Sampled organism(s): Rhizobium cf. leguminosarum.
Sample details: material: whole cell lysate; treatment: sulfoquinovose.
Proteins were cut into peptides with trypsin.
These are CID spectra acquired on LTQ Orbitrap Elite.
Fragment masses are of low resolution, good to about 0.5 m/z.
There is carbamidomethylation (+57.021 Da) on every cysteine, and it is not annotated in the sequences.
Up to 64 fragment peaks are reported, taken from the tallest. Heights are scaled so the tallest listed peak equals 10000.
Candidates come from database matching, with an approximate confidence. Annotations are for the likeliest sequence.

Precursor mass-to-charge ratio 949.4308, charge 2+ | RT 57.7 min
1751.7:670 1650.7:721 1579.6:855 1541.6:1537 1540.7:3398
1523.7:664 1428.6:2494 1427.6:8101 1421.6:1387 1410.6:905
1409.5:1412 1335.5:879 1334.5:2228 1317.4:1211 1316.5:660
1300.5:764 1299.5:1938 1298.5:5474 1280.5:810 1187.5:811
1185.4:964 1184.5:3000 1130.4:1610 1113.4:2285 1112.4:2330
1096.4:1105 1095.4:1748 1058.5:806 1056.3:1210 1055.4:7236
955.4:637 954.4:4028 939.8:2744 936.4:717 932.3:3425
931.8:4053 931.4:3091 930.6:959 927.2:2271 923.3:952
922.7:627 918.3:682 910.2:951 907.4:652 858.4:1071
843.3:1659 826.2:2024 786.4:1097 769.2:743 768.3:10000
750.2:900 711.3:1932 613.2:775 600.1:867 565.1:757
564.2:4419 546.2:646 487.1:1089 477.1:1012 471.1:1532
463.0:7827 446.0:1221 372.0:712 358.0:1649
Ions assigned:
- b3, 358.0
- b4, 471.1
- y5, 477.1
- y6-H2O, 546.2
- y6, 564.2
- y6 M+1, 565.1
- b5, 600.1
- y7, 711.3
- y8-H2O, 750.2
- y8, 768.3
- y8 M+1, 769.2
- b7-NH3, 826.2
- b7, 843.3
- b8-NH3, 927.2
- y9-H2O, 936.4
- y9, 954.4
- y9 M+1, 955.4
- y10, 1055.4
- y10 M+1, 1056.3
- b9-H2O, 1112.4
- b9, 1130.4
- y11, 1184.5
- y11 M+1, 1185.4
- b10, 1187.5
- y12-H2O, 1280.5
- y12, 1298.5
- y12 M+1, 1299.5
- b11-H2O, 1316.5
- b11-NH3, 1317.4
- b11, 1334.5
- b11 M+1, 1335.5
- y13-H2O, 1409.5
- y13-H2O M+1, 1410.6
- b12, 1421.6
- y13, 1427.6
- y13 M+1, 1428.6
- y14-NH3, 1523.7
- y14, 1540.7
- y14 M+1, 1541.6
- b14, 1579.6
- b15, 1650.7
- b16, 1751.7
Assignment: NNEIENETWGFSGTATK [confident]
Precursor error: -1.0 ppm
Explained intensity: 70%
Cleavages seen: 13 of 16
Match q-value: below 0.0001
Residues the ladder does not order: N1-E3, G13-T14